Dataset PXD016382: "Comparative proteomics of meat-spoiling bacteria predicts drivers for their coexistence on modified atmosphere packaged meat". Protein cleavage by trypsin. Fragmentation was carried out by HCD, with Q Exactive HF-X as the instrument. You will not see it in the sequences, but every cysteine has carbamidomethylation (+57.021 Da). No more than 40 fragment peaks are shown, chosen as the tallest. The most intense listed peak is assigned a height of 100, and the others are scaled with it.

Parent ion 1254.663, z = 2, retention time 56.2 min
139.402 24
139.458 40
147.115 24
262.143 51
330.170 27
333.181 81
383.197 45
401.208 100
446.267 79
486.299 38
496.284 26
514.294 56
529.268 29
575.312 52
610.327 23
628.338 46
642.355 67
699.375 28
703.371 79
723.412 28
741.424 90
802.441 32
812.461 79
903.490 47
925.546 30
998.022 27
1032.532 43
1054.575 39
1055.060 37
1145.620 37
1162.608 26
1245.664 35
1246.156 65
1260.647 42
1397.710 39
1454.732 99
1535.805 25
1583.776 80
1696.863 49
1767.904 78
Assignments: 147.12 -> y1 | 262.14 -> y2 | 333.18 -> y3 | 446.27 -> y4 | 575.31 -> y5 | 703.37 -> y6 | 802.44 -> y7 | 903.49 -> y8 | 1032.53 -> y9 | 1145.62 -> y10 | 1260.65 -> y11 | 1397.71 -> y12 | 1454.73 -> y13 | 1583.78 -> y14 | 1696.86 -> y15 | 1767.90 -> y16 | 998.02 -> y18++ | 1162.61 -> y21++ | 401.21 -> b4 | 514.29 -> b5 | 642.36 -> b6 | 741.42 -> b7 | 812.46 -> b8 | 925.55 -> b9 | 383.20 -> b4-H2O | 496.28 -> b5-H2O | 723.41 -> b7-H2O | 486.30 -> a5 | 1245.66 -> precursor-H2O++ | 1246.16 -> precursor-NH3++ | 330.17 -> internal-SEI
Putative IDs:
- LASEIQVAIEGHDLETVQELADK (confidence 99%)
Modified residues: none | Matched intensity: 85% | Bond coverage: 20 of 22 | Source protein: Organic hydroperoxide resistance protein (CKN69_08825, A0A2R7ZW27) | Location: 96-118 | Observed mass: 2507.311 Da